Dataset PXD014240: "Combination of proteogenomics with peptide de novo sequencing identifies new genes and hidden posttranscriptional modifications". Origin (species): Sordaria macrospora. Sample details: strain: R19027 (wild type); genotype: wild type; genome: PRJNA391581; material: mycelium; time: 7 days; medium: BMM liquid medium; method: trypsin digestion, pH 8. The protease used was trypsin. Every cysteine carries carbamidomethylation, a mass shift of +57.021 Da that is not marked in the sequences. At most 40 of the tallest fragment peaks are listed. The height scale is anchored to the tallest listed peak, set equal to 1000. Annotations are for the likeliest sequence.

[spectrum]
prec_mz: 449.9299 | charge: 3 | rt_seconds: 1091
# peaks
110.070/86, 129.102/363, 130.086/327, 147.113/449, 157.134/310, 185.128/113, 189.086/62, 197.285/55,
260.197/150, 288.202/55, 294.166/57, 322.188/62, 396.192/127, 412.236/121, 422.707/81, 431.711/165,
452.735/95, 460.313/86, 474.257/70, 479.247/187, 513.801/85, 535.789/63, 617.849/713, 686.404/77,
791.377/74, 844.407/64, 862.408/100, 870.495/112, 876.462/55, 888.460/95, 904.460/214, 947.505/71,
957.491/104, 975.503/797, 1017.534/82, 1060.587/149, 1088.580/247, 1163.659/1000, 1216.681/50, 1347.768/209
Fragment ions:
147.113 y1
260.197 y2
460.313 y4
686.404 y6
870.495 y8
513.801 y9²⁺
1163.659 y10
617.849 y11²⁺
412.236 y11³⁺
185.128 b2
322.188 b3
888.460 b8
975.503 b9
1088.580 b10
129.102 y1-H2O
130.086 y1-NH3
1216.681 y11-H2O
957.491 b9-H2O
479.247 b9-H2O²⁺
535.789 b10-H2O²⁺
157.134 a2
947.505 a9
1060.587 a10
1347.768 p
294.166 HR internal
110.070 immonium H
Candidates, best first:
#1 IAHRPSPESLIK (near certain, 99%)
Molecular formula: C60H102N18O17; Calculated monoisotopic mass: 1346.7670 Da; Bond coverage: 9 of 11; Protein's organism: Sordaria macrospora; Observed mass: 1346.768 Da; Residues the ladder does not order: P5-S6, P7-E8